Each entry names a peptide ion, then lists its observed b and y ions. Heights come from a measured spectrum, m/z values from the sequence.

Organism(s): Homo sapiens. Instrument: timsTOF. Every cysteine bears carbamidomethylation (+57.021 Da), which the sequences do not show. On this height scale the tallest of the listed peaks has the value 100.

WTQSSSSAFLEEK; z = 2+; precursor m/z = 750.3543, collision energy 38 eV
276.155 43 y2
405.198 68 y3
518.282 88 y4
665.350 47 y5
677.289 64 b6
736.388 100 y6
823.420 37 y7
835.358 38 b8
910.452 21 y8
997.484 54 y9
1084.516 29 y10
1212.574 32 y11
1313.622 75 y12

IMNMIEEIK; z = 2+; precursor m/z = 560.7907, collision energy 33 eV
359.175 73 b3
490.215 53 b4
518.282 100 y4
603.299 54 b5
631.366 75 y5
762.407 89 y6
876.450 73 y7
1007.490 99 y8

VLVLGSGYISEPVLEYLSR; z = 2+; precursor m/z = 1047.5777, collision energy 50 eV
262.151 44 y2
312.228 100 b3
375.235 22 y3
425.312 30 b4
482.334 48 b5
538.298 35 y4
569.366 38 b6
626.387 31 b7
667.341 69 y5
789.451 30 b8
902.535 25 b9
976.546 79 y8
989.567 38 b10
1192.621 25 y10
1305.705 60 y11
1669.843 56 y15

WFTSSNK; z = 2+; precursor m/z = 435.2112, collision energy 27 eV
261.156 5 y2
334.155 12 b2
348.188 28 y3
435.203 35 b3
435.220 65 y4
536.267 47 y5
609.267 19 b5
683.336 100 y6
723.310 23 b6

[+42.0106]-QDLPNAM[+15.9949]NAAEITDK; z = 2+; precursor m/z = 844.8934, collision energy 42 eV
262.140 100 y2
363.187 48 y3
476.271 53 y4
676.351 59 y6
747.388 62 y7

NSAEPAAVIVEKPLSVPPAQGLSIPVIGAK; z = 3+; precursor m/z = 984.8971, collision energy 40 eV
402.162 100 b4
674.403 88 y14++
740.357 33 b8
784.493 41 y8
803.446 66 b16++
853.441 24 b9
897.577 12 y9
952.510 84 b10
1028.557 48 b21++
1128.615 9 b23++